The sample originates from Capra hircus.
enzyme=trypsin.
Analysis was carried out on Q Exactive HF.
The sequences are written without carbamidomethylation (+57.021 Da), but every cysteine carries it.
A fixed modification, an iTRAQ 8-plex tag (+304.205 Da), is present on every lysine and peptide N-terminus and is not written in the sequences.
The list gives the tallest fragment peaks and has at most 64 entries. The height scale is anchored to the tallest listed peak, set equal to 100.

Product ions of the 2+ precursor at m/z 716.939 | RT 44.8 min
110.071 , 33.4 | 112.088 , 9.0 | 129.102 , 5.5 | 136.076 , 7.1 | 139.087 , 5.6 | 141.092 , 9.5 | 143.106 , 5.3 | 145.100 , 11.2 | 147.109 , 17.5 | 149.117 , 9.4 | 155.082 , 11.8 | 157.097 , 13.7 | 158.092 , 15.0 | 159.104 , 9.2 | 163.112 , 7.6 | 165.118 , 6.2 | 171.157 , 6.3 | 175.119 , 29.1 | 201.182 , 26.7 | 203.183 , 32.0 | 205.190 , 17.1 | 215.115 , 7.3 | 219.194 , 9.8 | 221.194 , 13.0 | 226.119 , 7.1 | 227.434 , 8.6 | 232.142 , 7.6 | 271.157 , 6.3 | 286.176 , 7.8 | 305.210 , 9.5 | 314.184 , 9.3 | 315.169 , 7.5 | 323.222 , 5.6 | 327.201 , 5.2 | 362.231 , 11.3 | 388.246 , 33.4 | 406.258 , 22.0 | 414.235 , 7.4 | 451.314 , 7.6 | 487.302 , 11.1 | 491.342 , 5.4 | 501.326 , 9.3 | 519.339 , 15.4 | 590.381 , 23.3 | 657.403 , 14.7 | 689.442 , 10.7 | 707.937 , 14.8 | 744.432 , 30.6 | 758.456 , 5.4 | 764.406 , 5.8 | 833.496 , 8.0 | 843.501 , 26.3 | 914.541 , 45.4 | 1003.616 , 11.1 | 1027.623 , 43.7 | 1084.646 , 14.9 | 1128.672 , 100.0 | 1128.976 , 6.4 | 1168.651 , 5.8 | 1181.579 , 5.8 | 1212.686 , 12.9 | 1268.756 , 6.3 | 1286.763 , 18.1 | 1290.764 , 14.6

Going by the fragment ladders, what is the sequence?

The neutral mass is 1431.863 Da for the 2+ precursor at m/z 716.939.

y ladder as read from the C-terminus, with water plus a proton (19.018) as the base:
y1 175.119: +156.101 = R
y2 232.142: +57.023 = G
y? 487.302: +255.160 = a gap that may be R + V (this step gives no order)
y? 657.403: +170.101 = a gap that may be A + V, or G + L/I (this step gives no order)
y? 744.432: +87.029 = S
y? 843.501: +99.069 = V
y? 914.541: +71.040 = A
y? 1027.623: +113.082 = L/I
Difference between MH+ and the last y ion: 405.25 = T with the terminal +304.21

Stepping through the b ions from the N-terminus, beginning from a proton (1.007):
b1 406.258: +405.251 = T with the terminal +304.21
b2 519.339: +113.081 = L/I
b3 590.381: +71.042 = A
b4 689.442: +99.061 = V
b6 833.496: +144.054 = a gap that may be G + S (this step gives no order)
b8 1003.616: +170.120 = a gap that may be A + V, or G + L/I (this step gives no order)

Given the precursor mass, the b ion at 833.496 and the y ion at 657.403 break bonds that are 57.02 apart: G
Given the precursor mass, the b ion at 833.496 and the y ion at 487.302 break bonds that are 113.08 apart: L/I
Given the precursor mass, the b ion at 1003.616 and the y ion at 487.302 break bonds that are 57.04 apart: G
Given the precursor mass, the b ion at 1003.616 and the y ion at 232.142 break bonds that are 198.12 apart: a gap that may be P + T, or V + V (this step gives no order)

So far the sequence reads TLAVSGLG{198.12}GR, with masses in place of the unread parts. L = Leu or Ile.

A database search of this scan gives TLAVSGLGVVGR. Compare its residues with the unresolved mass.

VV weighs 198.137, for the gap of 198.12.
Whole peptide: calculated 1431.872 Da, measured 1431.863.

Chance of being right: 99%
Explained peaks: 112.088 imm(R-NH3), 158.092 y1-NH3, 175.119 y1, 215.115 y2-NH3, 232.142 y2, 305.210 tag ion, 314.184 y3-NH3, 327.201 int(GLGV), 406.258 b1, 487.302 y5, 491.342 a2, 501.326 b2-H2O, 519.339 b2, 590.381 b3, 657.403 y7, 689.442 b4, 707.937 p-H2O^2, 744.432 y8, 833.496 b6, 843.501 y9, 914.541 y10, 1003.616 b8, 1027.623 y11, 1084.646 b9-H2O